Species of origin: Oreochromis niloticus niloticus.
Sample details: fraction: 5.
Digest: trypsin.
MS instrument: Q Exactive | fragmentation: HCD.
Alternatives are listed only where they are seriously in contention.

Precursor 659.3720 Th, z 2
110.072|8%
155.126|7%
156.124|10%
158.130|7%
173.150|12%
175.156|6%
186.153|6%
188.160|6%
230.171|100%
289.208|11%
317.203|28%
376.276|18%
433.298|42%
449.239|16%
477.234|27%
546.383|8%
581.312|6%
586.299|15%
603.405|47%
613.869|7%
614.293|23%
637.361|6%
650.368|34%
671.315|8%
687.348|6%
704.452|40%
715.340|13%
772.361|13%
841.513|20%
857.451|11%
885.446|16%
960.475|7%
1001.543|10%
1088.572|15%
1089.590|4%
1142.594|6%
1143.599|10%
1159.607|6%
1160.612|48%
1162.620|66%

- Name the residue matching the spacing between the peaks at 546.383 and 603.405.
  The spacing of 57.022 matches glycine (G), whose residue mass is 57.021.

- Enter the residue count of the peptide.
  The peptide has 8 residues.

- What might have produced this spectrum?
  (+229.16)-SC(+57.02)HTGLGK(+229.16) - almost certain, 99%

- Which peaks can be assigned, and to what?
  imm H 110.072 | whole tag 230.171 | a1 289.208 | b1 317.203 | y1 376.276 | y2 433.298 | a2 449.239 | b2 477.234 | y3 546.383 | a3 586.299 | y4 603.405 | b3 614.293 | p-H2O++ 650.368 | a4 687.348 | y5 704.452 | b4 715.340 | b5 772.361 | y6 841.513 | a6 857.451 | b6 885.446 | y7 1001.543

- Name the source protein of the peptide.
  Serotransferrin (LOC106097915, I3JU26), residues 126 to 133 (shared; other genes: 2).

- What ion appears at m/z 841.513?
  Identity of m/z 841.513: y6 - the last 6 residues (HTGLGK), charge 1+.

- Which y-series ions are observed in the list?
  y1, y2, y3, y4, y5, y6 and y7.